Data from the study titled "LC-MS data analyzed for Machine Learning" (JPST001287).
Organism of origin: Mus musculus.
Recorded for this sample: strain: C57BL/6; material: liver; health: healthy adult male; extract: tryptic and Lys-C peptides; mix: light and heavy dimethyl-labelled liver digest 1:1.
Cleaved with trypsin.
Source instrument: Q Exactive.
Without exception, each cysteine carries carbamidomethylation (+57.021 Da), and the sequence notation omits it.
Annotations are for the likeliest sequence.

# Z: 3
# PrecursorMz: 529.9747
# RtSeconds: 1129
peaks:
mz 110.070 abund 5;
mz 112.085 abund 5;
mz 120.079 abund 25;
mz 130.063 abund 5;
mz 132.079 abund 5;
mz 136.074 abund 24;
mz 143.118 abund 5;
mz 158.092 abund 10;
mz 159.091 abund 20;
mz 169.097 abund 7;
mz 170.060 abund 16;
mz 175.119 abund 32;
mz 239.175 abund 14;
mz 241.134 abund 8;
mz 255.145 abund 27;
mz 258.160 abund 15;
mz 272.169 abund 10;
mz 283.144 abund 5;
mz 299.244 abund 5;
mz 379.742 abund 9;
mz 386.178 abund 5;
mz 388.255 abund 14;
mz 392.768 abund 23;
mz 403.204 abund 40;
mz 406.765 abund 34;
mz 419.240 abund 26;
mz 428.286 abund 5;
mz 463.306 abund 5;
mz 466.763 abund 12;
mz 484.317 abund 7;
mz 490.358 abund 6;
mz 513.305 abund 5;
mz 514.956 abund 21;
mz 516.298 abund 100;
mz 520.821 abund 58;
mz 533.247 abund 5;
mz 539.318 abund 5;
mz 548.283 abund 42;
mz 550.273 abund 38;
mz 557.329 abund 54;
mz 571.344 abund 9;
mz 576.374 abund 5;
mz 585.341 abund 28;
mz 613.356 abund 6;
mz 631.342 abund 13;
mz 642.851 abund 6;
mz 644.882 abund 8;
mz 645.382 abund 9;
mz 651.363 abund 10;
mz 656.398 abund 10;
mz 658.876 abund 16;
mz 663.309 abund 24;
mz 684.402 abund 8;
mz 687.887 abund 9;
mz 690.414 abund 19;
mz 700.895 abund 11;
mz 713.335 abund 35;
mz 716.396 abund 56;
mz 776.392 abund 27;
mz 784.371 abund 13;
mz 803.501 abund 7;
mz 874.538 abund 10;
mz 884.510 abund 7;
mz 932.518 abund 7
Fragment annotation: {"516.298": "y8^2", "520.821": "b9^2", "716.396": "y12^2", "557.329": "b5", "548.283": "y4", "406.765": "b7^2", "175.119": "y1", "585.341": "b10^2", "776.392": "y6", "255.145": "y2-17", "419.240": "y3", "120.079": "F immonium", "663.309": "y5", "658.876": "b11^2", "631.342": "y10^2", "466.763": "y7^2", "158.092": "y1-17", "272.169": "y2", "656.398": "b6", "687.887": "y11^2", "932.518": "y7", "428.286": "b4", "539.318": "b5-18", "463.306": "b8^2", "112.085": "R-17 immonium", "299.244": "a3"}
ID: K[+28.0313]GLTEVK[+28.0313]IDEFPR
Chance of being right: 0.65
Alternative assignments: [+28.0313]-KGLTEVK[+28.0313]IDEFPR [0.25]
The site of the modification is ambiguous.
Measured neutral mass: 1586.902 Da